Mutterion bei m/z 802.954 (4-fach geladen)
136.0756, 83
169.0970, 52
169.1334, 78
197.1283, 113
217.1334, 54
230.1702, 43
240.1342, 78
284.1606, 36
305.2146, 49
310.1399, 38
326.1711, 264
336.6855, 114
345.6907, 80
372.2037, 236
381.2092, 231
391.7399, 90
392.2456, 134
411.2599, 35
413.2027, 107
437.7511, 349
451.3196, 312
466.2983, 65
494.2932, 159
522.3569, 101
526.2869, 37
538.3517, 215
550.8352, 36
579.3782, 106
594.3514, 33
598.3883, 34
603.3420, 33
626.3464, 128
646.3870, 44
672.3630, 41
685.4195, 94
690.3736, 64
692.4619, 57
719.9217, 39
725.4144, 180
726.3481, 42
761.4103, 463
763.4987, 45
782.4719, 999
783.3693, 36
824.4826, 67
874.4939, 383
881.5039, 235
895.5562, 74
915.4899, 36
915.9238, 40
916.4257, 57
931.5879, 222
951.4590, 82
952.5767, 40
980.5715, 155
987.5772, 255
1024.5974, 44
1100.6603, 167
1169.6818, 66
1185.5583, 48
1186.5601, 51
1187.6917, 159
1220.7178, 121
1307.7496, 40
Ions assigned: 451.3196 y1, 579.3782 y2, 692.4619 y3, 763.4987 y4, 931.5879 y6, 466.2983 y6²⁺, 392.2456 b1, 626.3464 b3, 725.4144 b4, 824.4826 b5, 881.5039 b6, 980.5715 b7, 952.5767 a7, 240.1342 PAA internal, 310.1399 PPD internal, 136.0756 Imm-Y, 305.2146 tag ion
First choice: (+304.21)-SYAVVGVPPDVM(+15.99)GIGPAYAIPAALQK(+304.21) (probable)
Chemical formula: C136[13C]14H240N30[15N]4O40S
Share of listed intensity explained: 25%
Bonds covered: 11 of 25
Measured neutral mass: 3207.787 Da
Probably co-isolated: (+304.21)-SPNSAILLSPVEIPFSK(+304.21), 3+, precursor 803.14. Ions: 538.3517 y2, 603.3420 b3, 685.4195 y3, 690.3736 b4, 761.4103 b5, 782.4719 y4, 874.4939 b6, 895.5562 y5, 987.5772 b7, 1024.5974 y6, 1100.6603 b8, 1187.6917 b9, 1220.7178 y8, 1307.7496 y9

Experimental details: Species sampled: Mus musculus. The sample: material: cerebellum; tmt mix: wild type and Fmr1 knockout. Protease: trypsin. The instrument was Orbitrap Eclipse, and the fragmentation method was HCD.